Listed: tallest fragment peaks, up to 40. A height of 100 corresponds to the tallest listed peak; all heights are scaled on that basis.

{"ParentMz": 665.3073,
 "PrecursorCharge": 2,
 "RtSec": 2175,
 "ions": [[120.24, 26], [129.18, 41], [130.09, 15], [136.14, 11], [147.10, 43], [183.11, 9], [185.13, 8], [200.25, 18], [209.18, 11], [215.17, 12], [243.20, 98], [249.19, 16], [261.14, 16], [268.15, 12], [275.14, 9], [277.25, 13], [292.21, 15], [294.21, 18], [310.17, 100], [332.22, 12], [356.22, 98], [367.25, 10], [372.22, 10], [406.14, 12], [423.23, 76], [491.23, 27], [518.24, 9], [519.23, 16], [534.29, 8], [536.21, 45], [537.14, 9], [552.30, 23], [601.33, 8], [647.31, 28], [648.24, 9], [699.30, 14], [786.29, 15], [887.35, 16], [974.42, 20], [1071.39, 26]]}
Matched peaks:
* 129.18 = y1-H2O
* 136.14 = Y immonium
* 147.10 = y1
* 243.20 = y2-H2O
* 261.14 = y2
* 332.22 = y3
* 356.22 = b4
* 518.24 = y5-H2O
* 519.23 = y5-NH3
* 536.21 = y5
* 537.14 = y5 13C
* 699.30 = y6
* 786.29 = y7
* 887.35 = y8
* 974.42 = y9
* 1071.39 = y10
Best match: GSNPSTSYGFANK
Confidence in the match: 0.99
Runners-up: none found
Mods: none | Molecular formula: C57H84N16O21 | Theoretical neutral mass: 1328.5997 Da | Precursor error: +0.3 ppm | Cleavages seen: 9 of 12 | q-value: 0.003 | Observed mass: 1328.600 Da | Cleavage: one end was not made by the enzyme

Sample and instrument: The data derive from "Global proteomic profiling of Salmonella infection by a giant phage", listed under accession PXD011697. The sample analysed here came from Salmonella phage SPN3US. Sample details: material: cells; medium: M9CA medium with glucose. The protease here was trypsin. Instrument for these spectra: Orbitrap Fusion Lumos. Fragment m/z values are accurate only to about 0.5.